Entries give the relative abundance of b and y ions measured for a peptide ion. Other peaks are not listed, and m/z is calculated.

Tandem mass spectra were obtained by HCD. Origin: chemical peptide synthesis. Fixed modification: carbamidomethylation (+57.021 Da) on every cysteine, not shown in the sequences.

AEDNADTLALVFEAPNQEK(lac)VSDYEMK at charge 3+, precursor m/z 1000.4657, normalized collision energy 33
pk 147.113 22 [y1] | pk 201.087 22 [b2] |
pk 278.153 59 [y2] | pk 316.114 8 [b3] |
pk 407.196 15 [y3] | pk 430.157 14 [b4] |
pk 501.194 19 [b5] | pk 570.259 40 [y4] |
pk 616.221 9 [b6] | pk 685.286 30 [y5] |
pk 717.269 10 [b7] | pk 770.353 80 [y12(2+)] |
pk 772.318 96 [y6] | pk 805.872 18 [y13(2+)] |
pk 830.353 21 [b8] | pk 871.387 69 [y7] |
pk 901.390 41 [b9] | pk 1014.474 46 [b10] |
pk 1071.503 48 [y8] | pk 1113.542 26 [b11] |
pk 1114.540 9 [b20(2+)] | pk 1200.545 43 [y9] |
pk 1328.604 19 [y10] | pk 1442.647 22 [y11] |
pk 1539.700 100 [y12] | pk 1610.737 25 [y13]

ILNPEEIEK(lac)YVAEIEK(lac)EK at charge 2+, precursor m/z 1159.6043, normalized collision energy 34
pk 147.113 14 [y1] | pk 227.175 51 [b2] |
pk 276.155 20 [y2] | pk 341.218 24 [b3] |
pk 476.271 57 [y3] | pk 567.314 9 [b5] |
pk 605.314 56 [y4] | pk 696.356 19 [b6] |
pk 718.398 43 [y5] | pk 847.441 37 [y6] |
pk 918.478 100 [y7] | pk 938.483 10 [b8] |
pk 989.499 9 [y15(2+)] | pk 1017.546 65 [y8] |
pk 1180.610 97 [y9] | pk 1380.726 43 [y10] |
pk 1509.768 51 [y11] | pk 1622.852 25 [y12] |
pk 1751.895 13 [y13] | pk 1977.990 8 [y15]

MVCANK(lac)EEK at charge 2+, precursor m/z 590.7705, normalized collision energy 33
pk 147.113 31 [y1] | pk 231.116 42 [b2] |
pk 276.155 26 [y2] | pk 405.198 20 [y3] |
pk 605.314 28 [y4] | pk 719.357 65 [y5] |
pk 790.394 100 [y6]

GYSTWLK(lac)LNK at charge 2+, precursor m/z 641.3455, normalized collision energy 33
pk 147.113 37 [y1] | pk 221.092 60 [b2] |
pk 261.156 47 [y2] | pk 308.124 11 [b3] |
pk 374.240 45 [y3] | pk 437.263 7 [y6(2+)] |
pk 574.356 85 [y4] | pk 687.440 100 [y5] |
pk 873.519 75 [y6] | pk 974.567 36 [y7] |
pk 1061.599 65 [y8]

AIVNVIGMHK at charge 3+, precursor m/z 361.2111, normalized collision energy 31
pk 147.113 27 [y1] | pk 185.128 52 [b2] |
pk 208.110 1 [y3(2+)] | pk 236.620 2 [y4(2+)] |
pk 284.172 53 [y2] | pk 293.163 5 [y5(2+)] |
pk 342.697 4 [y6(2+)] | pk 398.240 26 [b4] |
pk 399.718 18 [y7(2+)] | pk 415.212 8 [y3] |
pk 449.252 71 [y8(2+)] | pk 472.234 100 [y4] |
pk 497.308 11 [b5] | pk 505.794 8 [y9(2+)] |
pk 585.318 76 [y5] | pk 610.392 1 [b6] |
pk 684.386 53 [y6] | pk 798.429 38 [y7] |
pk 897.497 5 [y8]

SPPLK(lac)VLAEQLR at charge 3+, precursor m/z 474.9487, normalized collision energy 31
pk 175.119 16 [y1] | pk 185.092 21 [b2] |
pk 273.156 8 [y4(2+)] | pk 282.145 5 [b3] |
pk 288.203 12 [y2] | pk 298.176 23 [b5(2+)] |
pk 308.674 8 [y5(2+)] | pk 347.710 11 [b6(2+)] |
pk 395.229 26 [b4] | pk 416.262 9 [y3] |
pk 514.809 18 [y8(2+)] | pk 545.304 51 [y4] |
pk 595.345 60 [b5] | pk 616.341 100 [y5] |
pk 619.877 3 [y10(2+)] | pk 694.413 91 [b6] |
pk 807.497 13 [b7] | pk 828.494 5 [y7]